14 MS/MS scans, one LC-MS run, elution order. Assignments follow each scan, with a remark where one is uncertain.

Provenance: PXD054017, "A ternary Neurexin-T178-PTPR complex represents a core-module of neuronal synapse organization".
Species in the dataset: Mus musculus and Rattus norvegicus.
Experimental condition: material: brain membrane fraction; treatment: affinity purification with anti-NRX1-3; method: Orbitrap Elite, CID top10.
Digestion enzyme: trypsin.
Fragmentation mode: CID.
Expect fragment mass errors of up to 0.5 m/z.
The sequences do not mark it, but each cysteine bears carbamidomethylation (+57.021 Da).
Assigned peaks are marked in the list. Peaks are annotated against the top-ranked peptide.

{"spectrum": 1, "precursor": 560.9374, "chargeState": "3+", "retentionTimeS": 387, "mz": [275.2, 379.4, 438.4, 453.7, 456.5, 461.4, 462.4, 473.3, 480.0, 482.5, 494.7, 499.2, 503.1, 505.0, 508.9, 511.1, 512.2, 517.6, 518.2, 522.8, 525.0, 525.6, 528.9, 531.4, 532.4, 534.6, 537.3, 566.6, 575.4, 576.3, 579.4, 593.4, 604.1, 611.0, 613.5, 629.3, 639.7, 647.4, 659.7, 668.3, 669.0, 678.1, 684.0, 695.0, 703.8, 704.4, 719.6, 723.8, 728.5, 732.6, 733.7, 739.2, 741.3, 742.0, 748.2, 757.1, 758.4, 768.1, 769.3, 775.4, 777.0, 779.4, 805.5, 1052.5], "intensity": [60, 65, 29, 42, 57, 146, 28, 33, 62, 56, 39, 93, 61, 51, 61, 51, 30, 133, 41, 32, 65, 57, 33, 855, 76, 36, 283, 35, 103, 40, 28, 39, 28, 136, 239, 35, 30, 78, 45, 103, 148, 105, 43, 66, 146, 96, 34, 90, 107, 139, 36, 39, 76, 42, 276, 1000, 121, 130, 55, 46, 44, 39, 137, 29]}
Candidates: unidentified

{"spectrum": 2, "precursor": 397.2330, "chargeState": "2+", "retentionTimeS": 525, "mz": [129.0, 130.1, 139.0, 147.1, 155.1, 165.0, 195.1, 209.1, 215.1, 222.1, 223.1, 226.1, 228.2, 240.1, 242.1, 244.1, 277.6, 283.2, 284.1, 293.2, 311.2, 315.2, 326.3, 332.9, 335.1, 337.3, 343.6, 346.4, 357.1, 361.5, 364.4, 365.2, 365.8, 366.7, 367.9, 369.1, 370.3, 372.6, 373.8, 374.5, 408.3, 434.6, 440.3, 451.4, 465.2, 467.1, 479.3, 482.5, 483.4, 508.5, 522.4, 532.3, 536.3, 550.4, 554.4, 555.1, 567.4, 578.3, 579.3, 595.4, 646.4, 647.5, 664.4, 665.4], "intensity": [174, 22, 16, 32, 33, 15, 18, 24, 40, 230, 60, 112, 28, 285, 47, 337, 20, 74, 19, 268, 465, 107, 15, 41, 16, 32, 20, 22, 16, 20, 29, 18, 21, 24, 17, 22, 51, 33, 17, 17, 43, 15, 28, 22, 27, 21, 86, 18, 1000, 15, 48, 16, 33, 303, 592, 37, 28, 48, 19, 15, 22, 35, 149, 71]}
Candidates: unidentified

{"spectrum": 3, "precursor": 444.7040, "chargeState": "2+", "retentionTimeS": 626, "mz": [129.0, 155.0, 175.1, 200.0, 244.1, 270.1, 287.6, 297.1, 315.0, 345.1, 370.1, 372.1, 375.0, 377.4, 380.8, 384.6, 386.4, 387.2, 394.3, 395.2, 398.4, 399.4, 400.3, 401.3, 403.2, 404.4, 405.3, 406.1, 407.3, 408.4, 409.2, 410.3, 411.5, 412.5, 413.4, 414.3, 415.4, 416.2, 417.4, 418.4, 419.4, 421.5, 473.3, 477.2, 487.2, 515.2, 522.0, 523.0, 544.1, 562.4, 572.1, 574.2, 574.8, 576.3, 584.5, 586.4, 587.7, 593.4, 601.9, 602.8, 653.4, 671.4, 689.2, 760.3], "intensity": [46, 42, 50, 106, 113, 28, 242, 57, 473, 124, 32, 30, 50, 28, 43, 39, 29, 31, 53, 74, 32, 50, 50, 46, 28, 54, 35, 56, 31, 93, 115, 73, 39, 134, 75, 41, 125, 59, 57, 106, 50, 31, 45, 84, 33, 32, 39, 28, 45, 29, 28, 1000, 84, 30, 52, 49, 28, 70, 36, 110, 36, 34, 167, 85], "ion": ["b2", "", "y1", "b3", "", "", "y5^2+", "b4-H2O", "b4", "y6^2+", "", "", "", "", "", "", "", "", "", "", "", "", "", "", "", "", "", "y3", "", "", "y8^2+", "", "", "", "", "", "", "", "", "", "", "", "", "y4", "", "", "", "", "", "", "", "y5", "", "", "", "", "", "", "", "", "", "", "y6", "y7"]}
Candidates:
1. AGADPACAR [almost certain]

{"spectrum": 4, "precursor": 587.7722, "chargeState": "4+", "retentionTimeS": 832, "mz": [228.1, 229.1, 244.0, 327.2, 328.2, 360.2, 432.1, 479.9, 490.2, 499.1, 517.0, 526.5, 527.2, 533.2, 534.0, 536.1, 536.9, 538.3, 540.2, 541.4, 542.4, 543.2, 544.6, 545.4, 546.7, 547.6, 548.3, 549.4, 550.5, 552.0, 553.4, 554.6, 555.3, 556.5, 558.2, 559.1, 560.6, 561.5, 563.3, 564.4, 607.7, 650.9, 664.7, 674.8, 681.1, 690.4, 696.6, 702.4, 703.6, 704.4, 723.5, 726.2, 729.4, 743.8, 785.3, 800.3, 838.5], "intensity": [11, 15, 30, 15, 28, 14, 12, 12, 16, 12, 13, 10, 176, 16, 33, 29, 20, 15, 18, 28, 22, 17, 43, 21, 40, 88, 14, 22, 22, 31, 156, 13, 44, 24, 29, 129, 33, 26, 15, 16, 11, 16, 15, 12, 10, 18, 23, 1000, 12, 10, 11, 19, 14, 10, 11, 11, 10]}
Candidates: no confident match

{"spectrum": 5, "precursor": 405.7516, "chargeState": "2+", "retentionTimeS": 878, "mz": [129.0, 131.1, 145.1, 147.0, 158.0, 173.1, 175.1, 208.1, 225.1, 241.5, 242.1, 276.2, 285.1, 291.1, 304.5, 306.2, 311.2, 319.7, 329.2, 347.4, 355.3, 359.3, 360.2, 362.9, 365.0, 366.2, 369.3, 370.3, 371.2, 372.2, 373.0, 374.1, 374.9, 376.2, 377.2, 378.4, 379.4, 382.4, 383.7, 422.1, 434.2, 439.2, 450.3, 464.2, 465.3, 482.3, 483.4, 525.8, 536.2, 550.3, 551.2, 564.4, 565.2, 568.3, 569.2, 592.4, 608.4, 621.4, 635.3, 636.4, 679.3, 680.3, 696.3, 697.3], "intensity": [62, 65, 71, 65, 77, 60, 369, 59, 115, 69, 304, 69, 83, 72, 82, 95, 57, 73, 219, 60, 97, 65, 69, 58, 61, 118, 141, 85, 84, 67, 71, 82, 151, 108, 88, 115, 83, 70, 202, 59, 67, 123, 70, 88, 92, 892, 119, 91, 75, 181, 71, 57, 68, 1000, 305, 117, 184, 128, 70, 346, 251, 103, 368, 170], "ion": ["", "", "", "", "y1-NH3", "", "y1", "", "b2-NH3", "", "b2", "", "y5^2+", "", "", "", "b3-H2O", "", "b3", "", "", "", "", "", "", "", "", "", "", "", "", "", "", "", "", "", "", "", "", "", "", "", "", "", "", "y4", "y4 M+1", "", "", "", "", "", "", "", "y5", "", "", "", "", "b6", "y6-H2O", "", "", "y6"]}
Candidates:
1. LKSLHGR [more likely than not]

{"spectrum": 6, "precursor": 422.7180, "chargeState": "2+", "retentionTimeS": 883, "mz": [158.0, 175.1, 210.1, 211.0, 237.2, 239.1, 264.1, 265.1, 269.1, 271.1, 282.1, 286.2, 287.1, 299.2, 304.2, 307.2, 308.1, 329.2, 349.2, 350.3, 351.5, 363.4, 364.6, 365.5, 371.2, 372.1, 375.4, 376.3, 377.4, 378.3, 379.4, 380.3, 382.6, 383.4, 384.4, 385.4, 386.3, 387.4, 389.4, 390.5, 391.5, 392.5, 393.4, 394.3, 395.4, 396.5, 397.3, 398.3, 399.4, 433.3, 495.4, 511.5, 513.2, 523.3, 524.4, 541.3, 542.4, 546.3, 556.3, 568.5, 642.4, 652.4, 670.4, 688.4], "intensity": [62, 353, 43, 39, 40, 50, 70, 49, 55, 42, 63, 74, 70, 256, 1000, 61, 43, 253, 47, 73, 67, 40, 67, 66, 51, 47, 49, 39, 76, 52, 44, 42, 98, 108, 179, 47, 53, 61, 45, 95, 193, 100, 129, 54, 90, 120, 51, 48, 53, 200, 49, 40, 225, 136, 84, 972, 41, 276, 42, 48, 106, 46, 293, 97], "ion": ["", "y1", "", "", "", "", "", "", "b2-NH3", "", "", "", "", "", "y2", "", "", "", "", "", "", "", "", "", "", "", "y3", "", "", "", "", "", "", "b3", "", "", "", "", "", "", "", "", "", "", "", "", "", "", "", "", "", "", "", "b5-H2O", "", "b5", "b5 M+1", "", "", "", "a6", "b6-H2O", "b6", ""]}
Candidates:
1. ERPSAER [about even]

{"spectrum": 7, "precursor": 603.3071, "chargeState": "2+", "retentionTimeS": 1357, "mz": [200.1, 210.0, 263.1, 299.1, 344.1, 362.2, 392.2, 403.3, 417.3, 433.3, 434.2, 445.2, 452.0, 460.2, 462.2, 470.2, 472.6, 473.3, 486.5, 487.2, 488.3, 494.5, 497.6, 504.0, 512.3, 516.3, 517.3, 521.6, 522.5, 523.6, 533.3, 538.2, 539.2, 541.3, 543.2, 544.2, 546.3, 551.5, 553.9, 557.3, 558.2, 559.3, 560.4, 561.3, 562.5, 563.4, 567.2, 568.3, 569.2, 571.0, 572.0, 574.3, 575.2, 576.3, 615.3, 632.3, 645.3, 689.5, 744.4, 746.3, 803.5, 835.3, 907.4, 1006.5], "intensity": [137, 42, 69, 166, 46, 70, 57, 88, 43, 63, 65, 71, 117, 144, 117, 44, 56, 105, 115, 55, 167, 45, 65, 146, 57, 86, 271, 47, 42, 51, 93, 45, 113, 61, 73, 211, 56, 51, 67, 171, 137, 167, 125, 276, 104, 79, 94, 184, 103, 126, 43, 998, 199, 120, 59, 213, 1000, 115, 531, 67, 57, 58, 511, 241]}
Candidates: unassigned

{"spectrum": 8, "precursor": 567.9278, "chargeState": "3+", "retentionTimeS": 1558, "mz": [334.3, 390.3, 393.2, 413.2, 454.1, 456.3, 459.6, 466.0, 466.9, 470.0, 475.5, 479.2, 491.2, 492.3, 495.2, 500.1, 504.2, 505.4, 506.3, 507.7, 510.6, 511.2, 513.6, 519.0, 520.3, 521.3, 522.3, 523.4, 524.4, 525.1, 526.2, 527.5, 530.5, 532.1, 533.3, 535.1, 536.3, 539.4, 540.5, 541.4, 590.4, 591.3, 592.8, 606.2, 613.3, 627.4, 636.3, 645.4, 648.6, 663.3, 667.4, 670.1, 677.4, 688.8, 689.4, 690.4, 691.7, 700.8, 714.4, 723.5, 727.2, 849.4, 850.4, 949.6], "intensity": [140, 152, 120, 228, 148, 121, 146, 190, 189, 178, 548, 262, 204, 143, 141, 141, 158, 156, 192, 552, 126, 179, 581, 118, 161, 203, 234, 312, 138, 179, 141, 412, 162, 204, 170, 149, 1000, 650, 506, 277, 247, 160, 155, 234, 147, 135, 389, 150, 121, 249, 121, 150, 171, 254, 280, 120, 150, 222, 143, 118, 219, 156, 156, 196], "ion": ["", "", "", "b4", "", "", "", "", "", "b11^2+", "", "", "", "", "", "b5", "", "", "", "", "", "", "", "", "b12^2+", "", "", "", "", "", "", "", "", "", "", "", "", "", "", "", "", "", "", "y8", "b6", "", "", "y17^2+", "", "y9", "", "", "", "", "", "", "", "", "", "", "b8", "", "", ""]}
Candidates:
1. DPAESIGGPGGTGGGGSGGSK [highly likely]

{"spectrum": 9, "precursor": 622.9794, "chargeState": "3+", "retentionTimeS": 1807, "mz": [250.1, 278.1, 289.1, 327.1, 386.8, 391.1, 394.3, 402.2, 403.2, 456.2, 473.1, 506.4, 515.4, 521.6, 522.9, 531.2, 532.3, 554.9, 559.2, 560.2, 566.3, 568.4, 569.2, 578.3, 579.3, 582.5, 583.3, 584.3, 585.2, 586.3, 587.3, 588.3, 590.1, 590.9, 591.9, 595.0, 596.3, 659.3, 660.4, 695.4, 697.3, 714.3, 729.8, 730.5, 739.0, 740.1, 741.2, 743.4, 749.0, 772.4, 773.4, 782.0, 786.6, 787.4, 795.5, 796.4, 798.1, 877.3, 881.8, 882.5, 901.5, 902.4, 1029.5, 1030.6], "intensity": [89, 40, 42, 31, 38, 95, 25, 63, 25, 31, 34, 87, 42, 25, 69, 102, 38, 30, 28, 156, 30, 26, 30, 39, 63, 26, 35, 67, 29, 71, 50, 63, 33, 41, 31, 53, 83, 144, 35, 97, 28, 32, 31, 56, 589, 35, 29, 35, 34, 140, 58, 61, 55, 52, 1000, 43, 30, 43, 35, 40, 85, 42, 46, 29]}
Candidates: unidentified

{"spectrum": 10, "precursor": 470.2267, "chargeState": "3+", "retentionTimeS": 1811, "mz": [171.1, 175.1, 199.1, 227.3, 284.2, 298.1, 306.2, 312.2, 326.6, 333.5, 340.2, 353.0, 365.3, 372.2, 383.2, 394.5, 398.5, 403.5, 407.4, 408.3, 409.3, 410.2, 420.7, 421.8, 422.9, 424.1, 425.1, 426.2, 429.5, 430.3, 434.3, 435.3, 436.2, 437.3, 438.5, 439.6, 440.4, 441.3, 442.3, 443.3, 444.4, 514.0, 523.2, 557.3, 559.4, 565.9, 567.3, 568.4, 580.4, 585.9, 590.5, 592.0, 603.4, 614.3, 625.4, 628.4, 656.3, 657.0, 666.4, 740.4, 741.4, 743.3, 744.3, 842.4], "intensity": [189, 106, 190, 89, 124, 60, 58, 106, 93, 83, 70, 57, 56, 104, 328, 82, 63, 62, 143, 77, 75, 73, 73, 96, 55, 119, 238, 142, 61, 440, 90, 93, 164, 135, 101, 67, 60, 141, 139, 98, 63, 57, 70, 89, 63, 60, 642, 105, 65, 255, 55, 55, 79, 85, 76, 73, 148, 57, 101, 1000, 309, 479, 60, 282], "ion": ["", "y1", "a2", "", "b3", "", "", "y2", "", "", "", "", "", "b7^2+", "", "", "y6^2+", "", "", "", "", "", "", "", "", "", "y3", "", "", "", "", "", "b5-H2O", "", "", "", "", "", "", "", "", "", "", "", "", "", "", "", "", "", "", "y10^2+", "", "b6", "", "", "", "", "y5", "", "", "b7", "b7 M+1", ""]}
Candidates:
1. [Gln->pyro-Glu]-QDGAVCELQIHR [more likely than not]

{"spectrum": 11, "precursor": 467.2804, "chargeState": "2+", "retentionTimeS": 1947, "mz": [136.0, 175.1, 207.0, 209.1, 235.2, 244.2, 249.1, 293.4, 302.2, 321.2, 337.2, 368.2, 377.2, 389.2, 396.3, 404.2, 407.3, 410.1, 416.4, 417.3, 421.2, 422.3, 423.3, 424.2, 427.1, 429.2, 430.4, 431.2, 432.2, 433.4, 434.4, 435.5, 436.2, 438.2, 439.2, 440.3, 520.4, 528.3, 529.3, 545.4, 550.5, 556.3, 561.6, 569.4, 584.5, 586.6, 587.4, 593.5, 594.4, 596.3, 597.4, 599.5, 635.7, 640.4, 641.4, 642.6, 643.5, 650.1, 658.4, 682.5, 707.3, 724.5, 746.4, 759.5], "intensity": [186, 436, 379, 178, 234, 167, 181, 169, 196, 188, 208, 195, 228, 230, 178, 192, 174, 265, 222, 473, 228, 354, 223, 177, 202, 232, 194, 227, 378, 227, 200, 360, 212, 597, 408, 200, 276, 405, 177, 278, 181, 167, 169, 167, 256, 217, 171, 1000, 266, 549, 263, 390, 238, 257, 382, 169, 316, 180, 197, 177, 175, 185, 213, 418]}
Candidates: not identified

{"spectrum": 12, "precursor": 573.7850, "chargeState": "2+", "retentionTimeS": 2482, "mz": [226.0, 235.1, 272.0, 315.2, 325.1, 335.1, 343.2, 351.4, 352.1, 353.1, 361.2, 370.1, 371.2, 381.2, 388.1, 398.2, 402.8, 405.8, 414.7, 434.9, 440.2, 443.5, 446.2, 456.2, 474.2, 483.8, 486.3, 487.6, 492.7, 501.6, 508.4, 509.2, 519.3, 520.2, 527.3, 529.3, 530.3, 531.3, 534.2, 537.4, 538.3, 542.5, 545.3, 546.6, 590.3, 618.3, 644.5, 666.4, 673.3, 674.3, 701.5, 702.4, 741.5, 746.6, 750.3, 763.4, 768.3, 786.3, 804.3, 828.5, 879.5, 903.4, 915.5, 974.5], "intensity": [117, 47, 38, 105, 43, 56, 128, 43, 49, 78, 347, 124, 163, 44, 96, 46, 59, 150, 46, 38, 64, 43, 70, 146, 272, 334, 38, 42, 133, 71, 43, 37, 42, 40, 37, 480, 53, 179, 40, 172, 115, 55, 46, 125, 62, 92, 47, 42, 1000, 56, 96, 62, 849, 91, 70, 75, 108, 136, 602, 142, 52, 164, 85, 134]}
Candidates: none found

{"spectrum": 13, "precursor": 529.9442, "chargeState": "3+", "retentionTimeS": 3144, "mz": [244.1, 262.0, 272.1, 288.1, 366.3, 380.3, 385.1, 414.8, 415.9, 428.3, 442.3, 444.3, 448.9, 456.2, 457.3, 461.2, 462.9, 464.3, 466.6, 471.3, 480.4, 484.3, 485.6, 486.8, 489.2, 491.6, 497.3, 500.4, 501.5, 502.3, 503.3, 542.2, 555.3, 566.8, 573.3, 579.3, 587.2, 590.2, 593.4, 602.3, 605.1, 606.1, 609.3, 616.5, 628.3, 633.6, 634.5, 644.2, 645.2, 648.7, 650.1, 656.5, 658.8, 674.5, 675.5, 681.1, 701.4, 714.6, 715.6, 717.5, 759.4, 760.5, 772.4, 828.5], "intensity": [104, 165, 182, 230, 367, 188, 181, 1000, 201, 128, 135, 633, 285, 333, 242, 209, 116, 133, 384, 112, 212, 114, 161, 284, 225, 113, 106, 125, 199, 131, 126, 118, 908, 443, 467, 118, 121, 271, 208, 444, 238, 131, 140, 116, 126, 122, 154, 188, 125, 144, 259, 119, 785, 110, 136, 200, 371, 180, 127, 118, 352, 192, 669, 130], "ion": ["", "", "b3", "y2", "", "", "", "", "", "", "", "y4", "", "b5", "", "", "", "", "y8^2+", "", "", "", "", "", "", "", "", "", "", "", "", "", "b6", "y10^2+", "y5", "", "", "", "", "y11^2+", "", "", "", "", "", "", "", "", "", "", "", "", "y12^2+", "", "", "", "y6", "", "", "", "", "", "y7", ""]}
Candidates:
1. DGVLAVTCAQEGVIR [almost certain]

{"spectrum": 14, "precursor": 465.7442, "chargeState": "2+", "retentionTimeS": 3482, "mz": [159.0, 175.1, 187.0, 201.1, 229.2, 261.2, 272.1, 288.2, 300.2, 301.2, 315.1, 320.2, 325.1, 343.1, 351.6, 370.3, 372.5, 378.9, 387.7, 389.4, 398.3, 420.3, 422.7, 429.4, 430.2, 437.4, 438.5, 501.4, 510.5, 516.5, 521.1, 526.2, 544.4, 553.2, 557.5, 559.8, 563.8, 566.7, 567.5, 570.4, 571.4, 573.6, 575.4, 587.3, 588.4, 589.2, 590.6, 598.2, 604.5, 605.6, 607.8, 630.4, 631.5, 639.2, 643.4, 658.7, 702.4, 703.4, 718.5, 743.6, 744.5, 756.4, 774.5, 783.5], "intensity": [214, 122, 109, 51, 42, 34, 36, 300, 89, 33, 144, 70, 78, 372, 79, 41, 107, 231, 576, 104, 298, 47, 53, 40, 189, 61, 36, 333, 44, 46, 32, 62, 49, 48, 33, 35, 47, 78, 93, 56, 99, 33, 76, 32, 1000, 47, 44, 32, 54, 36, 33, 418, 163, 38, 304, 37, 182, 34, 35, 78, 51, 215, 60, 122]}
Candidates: no reliable match